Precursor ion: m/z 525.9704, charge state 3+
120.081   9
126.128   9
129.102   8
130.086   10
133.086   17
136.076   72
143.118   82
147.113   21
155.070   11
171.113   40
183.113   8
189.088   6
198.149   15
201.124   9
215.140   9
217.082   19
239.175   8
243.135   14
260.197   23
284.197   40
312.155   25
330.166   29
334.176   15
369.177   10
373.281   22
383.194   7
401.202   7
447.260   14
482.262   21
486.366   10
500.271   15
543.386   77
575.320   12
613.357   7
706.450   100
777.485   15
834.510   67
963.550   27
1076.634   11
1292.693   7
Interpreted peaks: y1 (147.113), y2 (260.197), y3 (373.281), y4 (486.366), y5 (543.386), y6 (706.450), y7 (777.485), y8 (834.510), y9 (963.550), y10 (1076.634), b2 (171.113), b3 (284.197), b5 (500.271), b6 (613.357), y1-H2O (129.102), y1-NH3 (130.086), b5-H2O (482.262), a2 (143.118), int. IS-H2O (183.113), int. SE-CO (189.088), int. IS (201.124), int. EL-CO (215.140), int. SE (217.082), int. EL (243.135), int. ISE-H2O (312.155), int. ISE (330.166), int. YGL (334.176), int. YGLL (447.260), Y immonium (136.076)
Interpretation: AVISELEGAYGLLIK
Chance of being right: 0.99
Other possibilities: none found
Modified residues: none; Monoisotopic mass: 1574.8920 Da; Error: -1.6 ppm; Backbone bonds with an ion: 12 of 14; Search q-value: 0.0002; From protein: glutamine--fructose-6-phosphate transaminase (isomerizing) (BJF96_g2145, A0A2J8DGY3); Observed mass: 1574.889 Da; Order not fixed by the main ion series: A1-V2, S4-E5

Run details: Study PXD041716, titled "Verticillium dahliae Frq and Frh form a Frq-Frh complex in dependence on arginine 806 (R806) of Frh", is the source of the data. Sample: Verticillium dahliae JR2. Digest: trypsin. Spectrometer: Q Exactive HF. Fragment m/z values are singly charged equivalents where a charge could be assigned, and as recorded otherwise.